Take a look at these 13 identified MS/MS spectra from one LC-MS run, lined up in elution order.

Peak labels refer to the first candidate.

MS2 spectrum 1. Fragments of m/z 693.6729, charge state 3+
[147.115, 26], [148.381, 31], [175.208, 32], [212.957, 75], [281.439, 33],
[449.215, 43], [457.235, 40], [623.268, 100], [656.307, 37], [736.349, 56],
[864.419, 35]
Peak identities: y1+ at 147.115; y3+ at 449.215; y4+ at 623.268; y5+ at 736.349; y6+ at 864.419; b4+ at 457.235
Shortlist:
1. NKDVLQAETSQQLC[Propionamide]C[Propionamide]QK picked at isotope +1 (confidence 90%)
Share of listed intensity explained: 59%; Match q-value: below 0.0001

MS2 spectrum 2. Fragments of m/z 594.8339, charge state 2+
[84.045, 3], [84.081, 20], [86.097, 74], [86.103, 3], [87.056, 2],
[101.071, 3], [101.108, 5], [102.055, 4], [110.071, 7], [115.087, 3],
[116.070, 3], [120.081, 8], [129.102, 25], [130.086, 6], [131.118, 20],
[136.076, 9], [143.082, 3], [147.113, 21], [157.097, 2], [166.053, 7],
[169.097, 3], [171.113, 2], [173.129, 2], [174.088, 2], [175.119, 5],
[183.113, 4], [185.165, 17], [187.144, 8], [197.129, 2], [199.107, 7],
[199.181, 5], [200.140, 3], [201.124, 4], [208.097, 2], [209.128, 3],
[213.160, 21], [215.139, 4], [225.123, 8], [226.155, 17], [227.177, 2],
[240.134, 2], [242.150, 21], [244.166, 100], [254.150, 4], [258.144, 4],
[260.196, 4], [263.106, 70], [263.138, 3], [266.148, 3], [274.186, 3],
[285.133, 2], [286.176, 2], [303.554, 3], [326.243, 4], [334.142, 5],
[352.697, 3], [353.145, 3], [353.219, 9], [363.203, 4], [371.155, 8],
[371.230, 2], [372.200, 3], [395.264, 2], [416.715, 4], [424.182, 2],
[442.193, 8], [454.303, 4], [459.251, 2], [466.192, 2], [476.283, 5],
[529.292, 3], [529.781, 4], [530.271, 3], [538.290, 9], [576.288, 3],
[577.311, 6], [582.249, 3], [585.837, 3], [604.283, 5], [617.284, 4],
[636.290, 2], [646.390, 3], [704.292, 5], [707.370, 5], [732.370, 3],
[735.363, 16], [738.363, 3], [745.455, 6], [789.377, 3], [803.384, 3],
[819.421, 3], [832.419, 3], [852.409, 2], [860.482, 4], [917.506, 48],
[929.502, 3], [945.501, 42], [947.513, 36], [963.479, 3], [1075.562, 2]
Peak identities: y1+ at 147.113; y2+ at 244.166; y4+ at 454.303; y8+ at 860.482; y9+ at 947.513; y10+ at 1075.562; y10++ at 538.290; b2+ at 242.150; b4+ at 466.192; b6+ at 636.290; b7+ at 735.363; b8+ at 832.419; b9+ at 945.501; y1-H2O+ at 129.102; y1-NH3+ at 130.086; y2-H2O+ at 226.155; y9-H2O+ at 929.502; y10-H2O++ at 529.292; y10-NH3++ at 529.781; b2-NH3+ at 225.123; a7+ at 707.370; a9+ at 917.506; parent-H2O++ at 585.837; int(VA) at 171.113; int(VP) at 197.129; imm Q-NH3 at 84.045; imm K-NH3 at 84.081; imm L/I at 86.097; imm Q at 101.071; imm K at 101.108
Shortlist:
1. LQSDVAVPIPK with a sodium ion in place of a proton (+21.982 Da) (unlocalised) (confidence 90%)

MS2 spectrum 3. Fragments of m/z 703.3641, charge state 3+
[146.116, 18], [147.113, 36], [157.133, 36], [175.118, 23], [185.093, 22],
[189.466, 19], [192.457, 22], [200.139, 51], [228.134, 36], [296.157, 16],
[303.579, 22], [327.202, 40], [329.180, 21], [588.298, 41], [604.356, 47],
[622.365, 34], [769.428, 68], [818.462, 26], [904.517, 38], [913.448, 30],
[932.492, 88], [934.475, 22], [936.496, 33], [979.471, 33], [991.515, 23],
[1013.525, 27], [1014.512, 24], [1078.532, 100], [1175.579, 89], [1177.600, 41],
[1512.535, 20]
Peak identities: y1+ at 147.113; y8+ at 934.475; y9+ at 991.515; y10+ at 1078.532; y11+ at 1175.579; y11++ at 588.298; b6+ at 622.365; b7+ at 769.428; b8+ at 932.492; b3-H2O++ at 175.118; b6-H2O+ at 604.356; int(PS) at 185.093
Shortlist:
1. RLPAPSFYPSGSQTQIETK picked at isotope +1 (confidence 90%)
Share of listed intensity explained: 52%; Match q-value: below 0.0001

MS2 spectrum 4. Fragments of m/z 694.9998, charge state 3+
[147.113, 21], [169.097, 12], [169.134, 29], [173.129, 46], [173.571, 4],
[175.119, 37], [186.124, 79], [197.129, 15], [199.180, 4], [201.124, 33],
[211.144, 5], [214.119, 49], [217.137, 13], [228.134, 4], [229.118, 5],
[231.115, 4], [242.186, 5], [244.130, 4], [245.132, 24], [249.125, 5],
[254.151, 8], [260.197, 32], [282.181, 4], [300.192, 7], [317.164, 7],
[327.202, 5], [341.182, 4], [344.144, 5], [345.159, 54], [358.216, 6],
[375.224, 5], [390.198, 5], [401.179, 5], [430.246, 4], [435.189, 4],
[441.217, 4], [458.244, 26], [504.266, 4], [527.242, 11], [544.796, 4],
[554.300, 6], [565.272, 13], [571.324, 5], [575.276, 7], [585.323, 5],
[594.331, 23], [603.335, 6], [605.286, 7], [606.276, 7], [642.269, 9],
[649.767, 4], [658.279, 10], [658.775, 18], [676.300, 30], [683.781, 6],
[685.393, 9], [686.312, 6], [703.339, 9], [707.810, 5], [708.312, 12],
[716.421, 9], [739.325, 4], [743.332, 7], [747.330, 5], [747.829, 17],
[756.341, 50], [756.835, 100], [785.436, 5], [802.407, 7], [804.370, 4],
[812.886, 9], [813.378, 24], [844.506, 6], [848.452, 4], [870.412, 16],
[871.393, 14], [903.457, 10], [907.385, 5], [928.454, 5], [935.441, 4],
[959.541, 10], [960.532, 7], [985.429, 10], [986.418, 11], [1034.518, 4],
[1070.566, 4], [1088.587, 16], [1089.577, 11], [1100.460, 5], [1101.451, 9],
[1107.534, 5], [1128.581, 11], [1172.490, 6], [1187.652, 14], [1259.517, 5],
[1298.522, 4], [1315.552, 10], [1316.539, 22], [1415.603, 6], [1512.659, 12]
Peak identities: y1+ at 147.113; y3+ at 390.198; y5+ at 606.276; y6+ at 743.332; y8+ at 871.393; y9+ at 986.418; y10+ at 1101.451; y11+ at 1172.490; y12+ at 1259.517; y13+ at 1316.539; y13++ at 658.775; y14+ at 1415.603; y14++ at 708.312; y15+ at 1512.659; y15++ at 756.835; y16++ at 813.378; y18++ at 935.441; b2+ at 214.119; b3+ at 345.159; b4+ at 458.244; b5+ at 571.324; y13-H2O+ at 1298.522; y13-H2O++ at 649.767; y15-H2O++ at 747.829; y16-H2O++ at 804.370; b4-NH3+ at 441.217; b5-NH3+ at 554.300; a2+ at 186.124; a3+ at 317.164; a4+ at 430.246; int(PV-CO) at 169.134; int(PV) at 197.129; int(LP) at 211.144; int(ML-CO) at 217.137; int(VM) at 231.115; int(VGS) at 244.130; int(ML) at 245.132; int(PVG) at 254.151; int(PVGS) at 341.182; int(MLL) at 358.216
Shortlist:
1. NVMLLPVGSADDGAHSQ[Deamidated]NEK (confidence 90%)
2. NVMLLPVGSADDGAHSQN[Deamidated]EK (confidence 5%)
Positional isomers that this scan does not fully resolve.
Share of listed intensity explained: 51%; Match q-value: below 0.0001

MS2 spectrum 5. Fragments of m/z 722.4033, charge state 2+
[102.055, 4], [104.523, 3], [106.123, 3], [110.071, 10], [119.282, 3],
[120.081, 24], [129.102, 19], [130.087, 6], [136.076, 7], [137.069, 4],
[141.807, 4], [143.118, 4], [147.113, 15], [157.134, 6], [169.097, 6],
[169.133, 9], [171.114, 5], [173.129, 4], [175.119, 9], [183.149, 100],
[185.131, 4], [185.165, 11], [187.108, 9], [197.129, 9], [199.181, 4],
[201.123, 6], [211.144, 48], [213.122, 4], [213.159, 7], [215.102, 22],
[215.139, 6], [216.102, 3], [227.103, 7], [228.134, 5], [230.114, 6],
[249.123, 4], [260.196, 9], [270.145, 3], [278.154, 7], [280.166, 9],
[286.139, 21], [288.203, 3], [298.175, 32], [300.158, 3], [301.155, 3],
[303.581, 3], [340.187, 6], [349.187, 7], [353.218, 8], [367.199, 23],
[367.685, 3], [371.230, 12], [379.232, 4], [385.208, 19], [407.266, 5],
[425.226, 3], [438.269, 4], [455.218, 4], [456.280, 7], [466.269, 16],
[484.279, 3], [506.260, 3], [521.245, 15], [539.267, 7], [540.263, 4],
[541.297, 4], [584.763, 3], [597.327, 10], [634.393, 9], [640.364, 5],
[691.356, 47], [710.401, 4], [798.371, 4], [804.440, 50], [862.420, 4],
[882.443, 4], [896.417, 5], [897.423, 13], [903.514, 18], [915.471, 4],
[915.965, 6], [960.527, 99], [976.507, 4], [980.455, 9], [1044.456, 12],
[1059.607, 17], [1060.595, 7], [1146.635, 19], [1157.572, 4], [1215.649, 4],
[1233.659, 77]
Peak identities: y1+ at 175.119; y5+ at 521.245; y7+ at 691.356; y8+ at 804.440; y9+ at 903.514; y10+ at 960.527; y11+ at 1059.607; y12+ at 1146.635; y13+ at 1233.659; b2+ at 211.144; b3+ at 298.175; b4+ at 385.208; b5+ at 484.279; b6+ at 541.297; b7+ at 640.364; y13-H2O+ at 1215.649; b3-H2O+ at 280.166; b4-H2O+ at 367.199; b5-H2O+ at 466.269; a2+ at 183.149; a5+ at 456.280; int(LG-CO) at 143.118; int(SV-H2O) at 169.097; int(LG) at 171.114; int(IS-CO) at 173.129; int(VL-CO) at 185.165; int(SV) at 187.108; int(IS) at 201.123; int(VL) at 213.159; int(GLG) at 228.134
Shortlist:
1. PISSVGVLGLGTMGR (confidence 99%)
Share of listed intensity explained: 62%; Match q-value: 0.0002

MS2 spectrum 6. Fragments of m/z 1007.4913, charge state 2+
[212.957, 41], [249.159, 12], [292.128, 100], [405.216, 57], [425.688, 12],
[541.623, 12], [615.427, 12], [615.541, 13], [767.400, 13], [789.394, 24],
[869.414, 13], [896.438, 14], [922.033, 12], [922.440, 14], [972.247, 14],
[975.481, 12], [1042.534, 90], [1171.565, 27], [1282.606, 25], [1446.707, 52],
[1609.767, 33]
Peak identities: y7+ at 789.394; y10+ at 1042.534; y13+ at 1446.707; y14+ at 1609.767; b2+ at 292.128; b3+ at 405.216; y12-NH3+ at 1282.606
Shortlist:
1. YQLYFQEPGVAEAELEK (confidence 90%)
Share of listed intensity explained: 63%; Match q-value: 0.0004

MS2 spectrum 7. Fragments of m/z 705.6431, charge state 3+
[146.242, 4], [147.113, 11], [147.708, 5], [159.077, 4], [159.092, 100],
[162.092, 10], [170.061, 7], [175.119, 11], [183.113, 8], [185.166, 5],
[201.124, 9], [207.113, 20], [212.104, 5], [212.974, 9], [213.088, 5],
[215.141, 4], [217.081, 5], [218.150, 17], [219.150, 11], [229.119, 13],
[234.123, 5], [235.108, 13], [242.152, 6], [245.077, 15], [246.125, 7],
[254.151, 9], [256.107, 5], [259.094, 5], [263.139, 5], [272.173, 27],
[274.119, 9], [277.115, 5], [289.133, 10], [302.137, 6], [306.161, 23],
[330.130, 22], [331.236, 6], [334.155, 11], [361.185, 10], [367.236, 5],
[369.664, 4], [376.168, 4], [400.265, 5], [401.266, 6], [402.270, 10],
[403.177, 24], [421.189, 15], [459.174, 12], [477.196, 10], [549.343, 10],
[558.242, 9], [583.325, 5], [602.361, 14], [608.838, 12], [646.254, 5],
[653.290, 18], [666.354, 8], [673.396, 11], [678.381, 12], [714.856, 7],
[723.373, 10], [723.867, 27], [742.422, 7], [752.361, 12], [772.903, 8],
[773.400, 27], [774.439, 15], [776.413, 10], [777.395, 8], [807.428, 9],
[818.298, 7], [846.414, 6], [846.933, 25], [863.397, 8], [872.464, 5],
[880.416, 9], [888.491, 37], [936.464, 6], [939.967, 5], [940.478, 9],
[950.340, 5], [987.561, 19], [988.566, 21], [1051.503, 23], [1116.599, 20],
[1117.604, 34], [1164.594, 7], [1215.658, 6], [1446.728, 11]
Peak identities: y1+ at 147.113; y2+ at 218.150; y3+ at 331.236; y4+ at 402.270; y5+ at 549.343; y6+ at 678.381; y7+ at 807.428; y8+ at 936.464; y9+ at 1051.503; y10+ at 1164.594; b6+ at 646.254; b8+ at 818.298; y2-NH3+ at 201.124
Shortlist:
1. LADC[Propionamide]DGDGMLDEEEFALAK picked at isotope +2 (confidence 90%)
Share of listed intensity explained: 12%; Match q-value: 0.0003

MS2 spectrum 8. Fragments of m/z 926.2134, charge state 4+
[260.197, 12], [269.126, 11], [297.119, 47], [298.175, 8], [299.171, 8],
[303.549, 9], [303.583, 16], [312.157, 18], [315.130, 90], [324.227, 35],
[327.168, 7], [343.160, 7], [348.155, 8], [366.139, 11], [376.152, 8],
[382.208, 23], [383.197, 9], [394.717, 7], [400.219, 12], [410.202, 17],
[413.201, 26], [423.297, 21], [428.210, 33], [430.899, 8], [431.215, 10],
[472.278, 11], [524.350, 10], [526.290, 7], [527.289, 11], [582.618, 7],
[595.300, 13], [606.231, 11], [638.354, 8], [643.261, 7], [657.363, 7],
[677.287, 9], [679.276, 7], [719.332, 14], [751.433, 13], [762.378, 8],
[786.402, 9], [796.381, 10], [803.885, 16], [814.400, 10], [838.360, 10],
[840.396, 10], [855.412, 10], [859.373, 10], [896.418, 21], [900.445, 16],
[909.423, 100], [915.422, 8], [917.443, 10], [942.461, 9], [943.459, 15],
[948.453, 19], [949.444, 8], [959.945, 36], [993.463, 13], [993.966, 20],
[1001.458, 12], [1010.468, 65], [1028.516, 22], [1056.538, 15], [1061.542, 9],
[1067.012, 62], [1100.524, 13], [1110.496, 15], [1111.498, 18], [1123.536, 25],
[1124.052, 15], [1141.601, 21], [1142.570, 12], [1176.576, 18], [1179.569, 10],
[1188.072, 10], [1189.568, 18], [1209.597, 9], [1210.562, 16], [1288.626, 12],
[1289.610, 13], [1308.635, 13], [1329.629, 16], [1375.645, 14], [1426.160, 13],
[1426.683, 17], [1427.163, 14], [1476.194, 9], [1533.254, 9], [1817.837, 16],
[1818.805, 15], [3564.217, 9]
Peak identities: y2+ at 260.197; y8+ at 948.453; y9+ at 1061.542; y10+ at 1176.576; y16+ at 1817.837; y16++ at 909.423; y17++ at 959.945; y18++ at 1010.468; y19++ at 1067.012; y23++ at 1288.626; y25++ at 1375.645; y25+++ at 917.443; y26++ at 1426.160; b3+ at 315.130; b4+ at 428.210; b6+ at 638.354; b7+ at 751.433; y18-H2O++ at 1001.458; b3-H2O+ at 297.119; b4-H2O+ at 410.202; a4+ at 400.219; int(NAI) at 299.171; int(IPL) at 324.227; int(PLLV) at 423.297
Shortlist:
1. ENAIPLLVTSSSDQLLTTPDGDEKDITQENSELK picked at isotope +1 (confidence 90%)
Share of listed intensity explained: 45%; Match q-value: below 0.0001

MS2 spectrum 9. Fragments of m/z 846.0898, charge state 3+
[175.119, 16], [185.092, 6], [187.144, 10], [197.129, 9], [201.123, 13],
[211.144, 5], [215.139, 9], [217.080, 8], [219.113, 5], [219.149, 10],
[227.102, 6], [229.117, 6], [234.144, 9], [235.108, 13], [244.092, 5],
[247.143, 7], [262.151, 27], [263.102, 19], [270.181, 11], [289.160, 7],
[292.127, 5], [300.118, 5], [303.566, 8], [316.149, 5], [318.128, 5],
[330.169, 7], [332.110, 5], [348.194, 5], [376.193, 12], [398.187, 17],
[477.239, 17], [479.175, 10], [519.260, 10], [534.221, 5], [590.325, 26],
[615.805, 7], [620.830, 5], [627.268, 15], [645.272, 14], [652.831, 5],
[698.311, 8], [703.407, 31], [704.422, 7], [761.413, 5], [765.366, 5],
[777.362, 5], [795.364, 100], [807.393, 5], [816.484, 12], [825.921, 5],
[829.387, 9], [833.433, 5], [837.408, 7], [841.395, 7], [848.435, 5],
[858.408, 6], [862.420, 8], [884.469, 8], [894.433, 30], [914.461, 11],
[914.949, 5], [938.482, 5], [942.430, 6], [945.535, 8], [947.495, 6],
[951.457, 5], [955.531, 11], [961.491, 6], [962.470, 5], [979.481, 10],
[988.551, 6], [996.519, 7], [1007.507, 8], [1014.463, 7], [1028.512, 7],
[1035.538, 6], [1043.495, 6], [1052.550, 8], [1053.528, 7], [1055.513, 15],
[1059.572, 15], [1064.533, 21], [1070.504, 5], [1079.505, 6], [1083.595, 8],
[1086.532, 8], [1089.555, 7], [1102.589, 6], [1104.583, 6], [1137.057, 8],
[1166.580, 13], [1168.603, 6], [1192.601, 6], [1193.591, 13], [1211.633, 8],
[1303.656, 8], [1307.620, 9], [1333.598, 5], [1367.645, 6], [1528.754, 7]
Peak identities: y1+ at 175.119; y2+ at 262.151; y5+ at 627.268; y6+ at 698.311; y7+ at 795.364; y7++ at 398.187; y8+ at 894.433; y9+ at 1007.507; y10+ at 1064.533; y11+ at 1193.591; y13+ at 1367.645; y19++ at 996.519; b3+ at 318.128; b6+ at 645.272; b8+ at 841.395; b9+ at 942.430; b10+ at 1055.513; b11+ at 1168.603; b15+ at 1528.754; y7-H2O+ at 777.362; b2-H2O+ at 185.092; b3-H2O+ at 300.118; int(GIV) at 270.181; int(PASYD) at 534.221
Shortlist:
1. TTDPETPVTLLSSEGIVPASYDSR picked at isotope +1 (confidence 99%)
Share of listed intensity explained: 37%; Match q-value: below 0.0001

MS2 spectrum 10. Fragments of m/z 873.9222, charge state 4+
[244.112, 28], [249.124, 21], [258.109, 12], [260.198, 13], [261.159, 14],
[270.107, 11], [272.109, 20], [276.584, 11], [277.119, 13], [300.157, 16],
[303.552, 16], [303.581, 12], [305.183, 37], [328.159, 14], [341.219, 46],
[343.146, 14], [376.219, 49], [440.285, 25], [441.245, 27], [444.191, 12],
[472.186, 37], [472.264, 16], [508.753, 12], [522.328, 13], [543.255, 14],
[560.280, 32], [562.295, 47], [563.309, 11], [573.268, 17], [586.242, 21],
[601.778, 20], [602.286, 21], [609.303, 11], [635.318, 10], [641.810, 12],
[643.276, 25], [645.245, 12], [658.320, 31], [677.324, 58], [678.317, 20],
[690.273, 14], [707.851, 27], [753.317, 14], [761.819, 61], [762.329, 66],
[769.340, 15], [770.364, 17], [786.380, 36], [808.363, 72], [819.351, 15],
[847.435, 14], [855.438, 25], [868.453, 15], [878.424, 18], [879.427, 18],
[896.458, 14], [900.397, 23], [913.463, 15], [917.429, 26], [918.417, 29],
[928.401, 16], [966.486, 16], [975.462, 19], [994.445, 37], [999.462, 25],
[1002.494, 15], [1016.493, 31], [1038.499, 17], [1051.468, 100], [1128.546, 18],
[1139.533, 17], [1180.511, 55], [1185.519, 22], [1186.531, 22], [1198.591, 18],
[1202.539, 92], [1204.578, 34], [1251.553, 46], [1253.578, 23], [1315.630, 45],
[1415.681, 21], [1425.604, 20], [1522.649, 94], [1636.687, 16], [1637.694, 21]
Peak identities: y3+ at 305.183; y4+ at 376.219; y5+ at 562.295; y6+ at 677.324; y7+ at 808.363; y8+ at 994.445; y9+ at 1051.468; y10+ at 1180.511; y11+ at 1251.553; y12+ at 1425.604; y13+ at 1522.649; y13++ at 761.819; y14+ at 1636.687; y18++ at 1038.499; b5+ at 560.280; b7+ at 786.380; b8+ at 917.429; b9+ at 1016.493; b11+ at 1202.539; b12+ at 1315.630; y13-NH3++ at 753.317; b5-NH3+ at 543.255; b7-NH3+ at 769.340; b8-NH3+ at 900.397; b9-NH3+ at 999.462; b11-NH3+ at 1185.519; int(PC[Propionamide]-CO) at 244.112; int(AEG) at 258.109; int(PC[Propionamide]) at 272.109; int(EGL) at 300.157; int(NVN) at 328.159; int(LIN) at 341.219; int(PC[Propionamide]A) at 343.146; int(VLIN) at 440.285; int(INVN) at 441.245; int(AEGW) at 444.191; int(NPEM) at 472.186; int(PEMVEG) at 643.276; b11-NH3+ iso1 at 1186.531; y14+ iso1 at 1637.694
Shortlist:
1. FALNNPEMVEGLVLINVNPC[Propionamide]AEGWMDWAASK picked at isotope +3 (confidence 85%)
2. FALNNPEMVEGLVLINVN[Deamidated]PC[Propionamide]AEGWMDWAASK picked at isotope +2 (confidence 5%)
Either deamidation, or the instrument picked a heavier isotope.
Share of listed intensity explained: 63%; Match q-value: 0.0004

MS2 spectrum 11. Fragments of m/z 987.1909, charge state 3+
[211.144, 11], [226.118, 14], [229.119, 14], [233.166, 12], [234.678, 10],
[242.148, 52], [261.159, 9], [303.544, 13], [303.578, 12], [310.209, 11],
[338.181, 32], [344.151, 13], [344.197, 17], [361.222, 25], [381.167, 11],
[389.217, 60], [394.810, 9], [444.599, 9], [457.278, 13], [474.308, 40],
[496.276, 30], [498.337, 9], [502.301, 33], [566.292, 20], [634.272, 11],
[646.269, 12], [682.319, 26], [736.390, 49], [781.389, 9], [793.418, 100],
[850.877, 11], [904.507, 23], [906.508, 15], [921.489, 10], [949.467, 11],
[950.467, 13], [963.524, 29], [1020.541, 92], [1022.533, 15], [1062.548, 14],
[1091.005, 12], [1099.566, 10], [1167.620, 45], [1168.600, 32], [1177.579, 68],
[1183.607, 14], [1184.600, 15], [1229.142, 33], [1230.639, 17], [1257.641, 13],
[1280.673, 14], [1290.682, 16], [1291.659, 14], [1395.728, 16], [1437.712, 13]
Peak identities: y2+ at 338.181; y4+ at 566.292; y6+ at 736.390; y7+ at 793.418; y8+ at 906.508; y9+ at 963.524; y10+ at 1020.541; y11+ at 1167.620; y13+ at 1395.728; y24++ at 1229.142; b3+ at 242.148; b4+ at 389.217; b5+ at 502.301; b12+ at 1183.607; b13+ at 1280.673; b10-H2O+ at 921.489; a4+ at 361.222; a5+ at 474.308; int(LP) at 211.144; int(LD) at 229.119; int(LF-CO) at 233.166; int(LF) at 261.159; int(PGLLD) at 496.276
Shortlist:
1. GALFLPPGEGPFPGLLDLFGGIGGLVEYR picked at isotope +1 (confidence 99%)
Share of listed intensity explained: 60%; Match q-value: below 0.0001

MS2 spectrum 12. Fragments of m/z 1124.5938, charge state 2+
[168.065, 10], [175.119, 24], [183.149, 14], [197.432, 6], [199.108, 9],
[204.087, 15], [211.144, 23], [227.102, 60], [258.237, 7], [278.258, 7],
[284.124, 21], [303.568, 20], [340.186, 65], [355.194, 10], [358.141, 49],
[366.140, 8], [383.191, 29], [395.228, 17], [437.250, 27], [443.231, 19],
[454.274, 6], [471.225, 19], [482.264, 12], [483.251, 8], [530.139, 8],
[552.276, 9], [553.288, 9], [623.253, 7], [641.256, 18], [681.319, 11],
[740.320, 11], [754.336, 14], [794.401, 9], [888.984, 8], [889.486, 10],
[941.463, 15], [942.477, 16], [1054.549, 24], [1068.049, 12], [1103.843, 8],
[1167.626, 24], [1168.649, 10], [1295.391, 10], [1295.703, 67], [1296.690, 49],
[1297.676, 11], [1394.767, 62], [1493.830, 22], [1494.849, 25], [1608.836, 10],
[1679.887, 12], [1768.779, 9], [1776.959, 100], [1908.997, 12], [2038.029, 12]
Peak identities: y1+ at 175.119; y3+ at 437.250; y4+ at 552.276; y5+ at 681.319; y6+ at 794.401; y7+ at 941.463; y8+ at 1054.549; y9+ at 1167.626; y11+ at 1295.703; y12+ at 1394.767; y13+ at 1493.830; y14+ at 1608.836; y15+ at 1679.887; y16+ at 1776.959; y16++ at 888.984; b2+ at 211.144; b3+ at 340.186; b4+ at 471.225; b7+ at 754.336; a2+ at 183.149; a4+ at 443.231; int(PE-CO) at 199.108; int(PE) at 227.102; int(PAD) at 284.124; int(PEM) at 358.141; int(PADV) at 383.191; int(PEMPAD) at 641.256; y16++ iso1 at 889.486
Shortlist:
1. IPEMPADVVGALLFLEDYVR picked at isotope +1 (confidence 99%)
Share of listed intensity explained: 70%; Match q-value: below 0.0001

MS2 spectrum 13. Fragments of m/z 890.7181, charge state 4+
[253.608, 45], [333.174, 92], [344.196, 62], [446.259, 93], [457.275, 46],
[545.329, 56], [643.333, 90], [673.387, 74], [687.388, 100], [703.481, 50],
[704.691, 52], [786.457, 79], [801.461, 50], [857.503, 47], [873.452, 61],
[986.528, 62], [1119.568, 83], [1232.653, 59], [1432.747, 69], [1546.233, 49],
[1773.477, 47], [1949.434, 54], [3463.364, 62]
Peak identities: y3+ at 333.174; y4+ at 446.259; y5+ at 545.329; y6+ at 673.387; y7+ at 786.457; y10+ at 1119.568; y11+ at 1232.653; y13+ at 1432.747; b3+ at 344.196; b6+ at 687.388; b8+ at 857.503; b9+ at 986.528
Shortlist:
1. VMLPVFLGEPVSPEMLATTLAELDM[Oxidation]ALQVLEGK picked at isotope +2 (confidence 90%)
Share of listed intensity explained: 59%; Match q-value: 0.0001

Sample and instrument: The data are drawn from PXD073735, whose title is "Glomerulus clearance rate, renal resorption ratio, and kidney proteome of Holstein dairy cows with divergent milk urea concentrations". Sample source (organism): Bos taurus. Conditions of this sample: strain: German Holstein; material: kidney cortex and medulla; medium: total mixed ration, 15% crude protein. Proteins were cut into peptides with trypsin. The instrument was Q Exactive HF.